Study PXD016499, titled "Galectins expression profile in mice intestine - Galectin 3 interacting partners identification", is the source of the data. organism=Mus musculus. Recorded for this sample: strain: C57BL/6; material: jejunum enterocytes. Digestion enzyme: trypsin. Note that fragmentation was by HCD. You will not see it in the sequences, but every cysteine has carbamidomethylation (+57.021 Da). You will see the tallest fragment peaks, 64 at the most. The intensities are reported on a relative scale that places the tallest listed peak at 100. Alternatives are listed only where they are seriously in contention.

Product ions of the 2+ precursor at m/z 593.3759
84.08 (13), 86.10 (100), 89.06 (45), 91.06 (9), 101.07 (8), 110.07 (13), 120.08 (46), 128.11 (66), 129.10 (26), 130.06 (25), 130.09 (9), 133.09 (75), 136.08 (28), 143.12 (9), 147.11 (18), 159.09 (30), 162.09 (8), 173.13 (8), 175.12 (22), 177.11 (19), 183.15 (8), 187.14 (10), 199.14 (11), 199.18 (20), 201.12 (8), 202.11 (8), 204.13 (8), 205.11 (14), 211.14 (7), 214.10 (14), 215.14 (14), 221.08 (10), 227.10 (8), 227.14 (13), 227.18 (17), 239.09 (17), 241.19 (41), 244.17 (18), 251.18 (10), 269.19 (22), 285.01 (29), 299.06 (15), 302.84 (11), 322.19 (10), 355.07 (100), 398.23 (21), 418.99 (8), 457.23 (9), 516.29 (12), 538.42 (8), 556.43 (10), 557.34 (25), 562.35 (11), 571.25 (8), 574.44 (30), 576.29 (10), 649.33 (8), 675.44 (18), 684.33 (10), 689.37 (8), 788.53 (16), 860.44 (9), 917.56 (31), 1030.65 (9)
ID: (ac)-ILEIISSLKK [favoured]
Precursor neutral mass: 1184.737 Da
Fragment assignments:
84.08 13 imm. K-17
86.10 100 imm. L/I
89.06 45 ?
91.06 9 ?
101.07 8 ?
110.07 13 ?
120.08 46 ?
128.11 66 a1
129.10 26 y1-18
130.06 25 ?
130.09 9 y1-17
133.09 75 ?
136.08 28 ?
143.12 9 ?
147.11 18 y1
159.09 30 ?
162.09 8 ?
173.13 8 ?
175.12 22 ?
177.11 19 ?
183.15 8 ?
187.14 10 ?
199.14 11 ?
199.18 20 ?
201.12 8 ?
202.11 8 ?
204.13 8 ?
205.11 14 ?
211.14 7 ?
214.10 14 ?
215.14 14 ?
221.08 10 ?
227.10 8 ?
227.14 13 ?
227.18 17 ?
239.09 17 ?
241.19 41 a2
244.17 18 ?
251.18 10 b2-18
269.19 22 b2
285.01 29 ?
299.06 15 ?
302.84 11 ?
322.19 10 ?
355.07 100 ?
398.23 21 b3
418.99 8 ?
457.23 9 ?
516.29 12 ?
538.42 8 ?
556.43 10 ?
557.34 25 ?
562.35 11 y5
571.25 8 ?
574.44 30 ?
576.29 10 ?
649.33 8 ?
675.44 18 y6
684.33 10 ?
689.37 8 ?
788.53 16 y7
860.44 9 ?
917.56 31 y8
1030.65 9 y9